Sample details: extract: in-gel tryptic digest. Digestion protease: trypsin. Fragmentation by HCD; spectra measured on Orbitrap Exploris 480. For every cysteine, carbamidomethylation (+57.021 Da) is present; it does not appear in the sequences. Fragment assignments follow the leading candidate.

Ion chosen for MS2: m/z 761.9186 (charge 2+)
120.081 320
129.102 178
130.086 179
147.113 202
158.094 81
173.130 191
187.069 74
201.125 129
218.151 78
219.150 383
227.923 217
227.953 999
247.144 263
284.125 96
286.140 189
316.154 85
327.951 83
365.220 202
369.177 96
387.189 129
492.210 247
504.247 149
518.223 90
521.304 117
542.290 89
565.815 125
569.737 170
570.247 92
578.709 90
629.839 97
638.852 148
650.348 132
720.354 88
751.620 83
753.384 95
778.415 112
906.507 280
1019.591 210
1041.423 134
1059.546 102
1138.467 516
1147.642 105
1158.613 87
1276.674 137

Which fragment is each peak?
- 120.081: immonium F
- 129.102: y1-H2O
- 130.086: y1-NH3
- 147.113: y1
- 201.125: y2-NH3
- 218.151: y2
- 219.150: a2
- 247.144: b2
- 286.140: int EGV
- 365.220: y3
- 504.247: b4
- 521.304: y5
- 565.815: y10-NH3^2
- 629.839: y11-H2O^2
- 638.852: y11^2
- 650.348: y6
- 778.415: y7
- 906.507: y8
- 1019.591: y9
- 1059.546: b9
- 1147.642: y10
- 1158.613: b10
- 1276.674: y11

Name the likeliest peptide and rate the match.
FVEQLKQEGVFAK (99%)